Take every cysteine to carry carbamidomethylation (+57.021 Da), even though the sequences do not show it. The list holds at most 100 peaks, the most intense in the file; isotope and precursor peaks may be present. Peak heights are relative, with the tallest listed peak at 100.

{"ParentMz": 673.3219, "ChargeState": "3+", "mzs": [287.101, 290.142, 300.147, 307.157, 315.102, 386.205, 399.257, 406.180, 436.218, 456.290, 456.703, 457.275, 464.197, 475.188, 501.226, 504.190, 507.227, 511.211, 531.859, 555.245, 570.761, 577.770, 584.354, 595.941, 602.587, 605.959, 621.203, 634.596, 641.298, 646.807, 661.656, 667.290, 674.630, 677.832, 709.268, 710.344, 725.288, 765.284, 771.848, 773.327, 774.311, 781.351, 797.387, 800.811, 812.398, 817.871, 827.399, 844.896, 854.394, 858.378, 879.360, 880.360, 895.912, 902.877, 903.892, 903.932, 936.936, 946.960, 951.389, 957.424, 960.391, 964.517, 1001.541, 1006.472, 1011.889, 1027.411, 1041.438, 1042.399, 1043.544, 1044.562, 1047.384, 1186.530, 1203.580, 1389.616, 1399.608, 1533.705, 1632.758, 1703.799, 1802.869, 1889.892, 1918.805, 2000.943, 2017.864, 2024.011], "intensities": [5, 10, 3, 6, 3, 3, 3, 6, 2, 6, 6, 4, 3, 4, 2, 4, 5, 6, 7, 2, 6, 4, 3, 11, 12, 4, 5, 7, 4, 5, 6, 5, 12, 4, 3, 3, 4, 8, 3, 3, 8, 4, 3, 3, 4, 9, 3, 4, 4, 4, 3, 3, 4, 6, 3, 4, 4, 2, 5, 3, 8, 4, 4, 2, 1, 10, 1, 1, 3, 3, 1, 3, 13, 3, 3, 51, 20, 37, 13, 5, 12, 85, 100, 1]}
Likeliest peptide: QSVAVNESCGKCNQPLAR
ID confidence: confident, 99%
Chemical formula: C80H136N28O29S2
Calculated monoisotopic mass: 2016.9469 Da
Mass error: -1.5 ppm
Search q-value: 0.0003
Protein: Zyxin (Zyx, Q62523)
Taxon: Mus musculus
Observed mass: 2016.944 Da
Peak identities:
  456.29 y4
  584.35 y5
  1043.54 y9
  1203.58 y10
  1533.71 y13
  1632.76 y14
  1703.80 y15
  1802.87 y16
  1889.89 y17
  386.21 b4
  936.94 y17-NH3++
  710.34 b7-H2O
  797.39 b8-H2O
  957.42 b9-H2O
  773.33 b14-NH3++

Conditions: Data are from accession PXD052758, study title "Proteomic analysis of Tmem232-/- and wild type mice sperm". This one is from Mus musculus. The study asks how loss of the transmembrane protein TMEM232 causes immotile, malformed sperm and male infertility in mice. Sperm from caudal epididymides of three Tmem232 knockout and three wild-type adult mice were compared by TMT-labelled quantitative proteomics. Sample details: material: sperm from caudal epididymis; time: 8 weeks old; multiplexed genotypes: Tmem232 knockout and wild type. Enzyme: trypsin. Measured on timsTOF Pro. The software merged each recognised isotope cluster into one peak at charge 1.